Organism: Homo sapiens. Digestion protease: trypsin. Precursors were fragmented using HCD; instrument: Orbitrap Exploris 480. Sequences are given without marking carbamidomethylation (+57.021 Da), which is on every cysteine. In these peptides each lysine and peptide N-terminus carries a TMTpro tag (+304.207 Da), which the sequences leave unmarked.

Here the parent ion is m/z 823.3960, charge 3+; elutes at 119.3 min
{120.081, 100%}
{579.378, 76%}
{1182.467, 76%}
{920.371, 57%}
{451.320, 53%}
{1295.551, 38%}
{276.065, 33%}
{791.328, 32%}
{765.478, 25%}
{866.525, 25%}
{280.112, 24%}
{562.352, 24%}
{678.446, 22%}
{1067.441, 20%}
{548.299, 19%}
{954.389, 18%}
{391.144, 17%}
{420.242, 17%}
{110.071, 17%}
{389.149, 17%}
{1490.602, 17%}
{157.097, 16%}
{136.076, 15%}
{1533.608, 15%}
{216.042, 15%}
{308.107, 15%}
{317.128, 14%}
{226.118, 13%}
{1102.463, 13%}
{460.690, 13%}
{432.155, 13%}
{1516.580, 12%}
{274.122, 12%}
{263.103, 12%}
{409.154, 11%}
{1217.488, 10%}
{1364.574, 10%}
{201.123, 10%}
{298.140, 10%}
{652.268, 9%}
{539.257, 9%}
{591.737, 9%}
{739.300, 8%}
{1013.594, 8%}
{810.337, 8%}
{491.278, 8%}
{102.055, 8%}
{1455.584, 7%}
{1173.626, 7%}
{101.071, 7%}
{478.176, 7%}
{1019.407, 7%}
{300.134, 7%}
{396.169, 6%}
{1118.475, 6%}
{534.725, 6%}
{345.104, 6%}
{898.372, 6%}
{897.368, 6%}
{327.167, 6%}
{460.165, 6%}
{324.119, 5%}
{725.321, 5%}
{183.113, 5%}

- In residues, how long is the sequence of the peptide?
  It has 15 residues.

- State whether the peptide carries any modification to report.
  Yes; phosphorylation on Y4.

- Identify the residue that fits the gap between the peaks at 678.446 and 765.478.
  They sit 87.032 apart, and that matches serine (S) (residue mass 87.032).

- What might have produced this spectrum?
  {"DAGY[+79.9663]EFDICFTSVQK": "99%"}

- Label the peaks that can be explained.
  451.320	y1
579.378	y2
678.446	y3
765.478	y4
866.525	y5
1013.594	y6
1173.626	y7
420.242	b1
491.278	b2
548.299	b3
791.328	b4
920.371	b5
1067.441	b6
1182.467	b7
1295.551	b8
1455.584	b9
562.352	y2-NH3
263.103	internal FD
274.122	internal IC
280.112	internal CF-CO
308.107	internal CF
389.149	internal DIC
391.144	internal CFT-H2O
409.154	internal CFT
101.071	immonium Q
102.055	immonium E
120.081	immonium F
136.076	immonium Y
216.042	immonium Y(ph)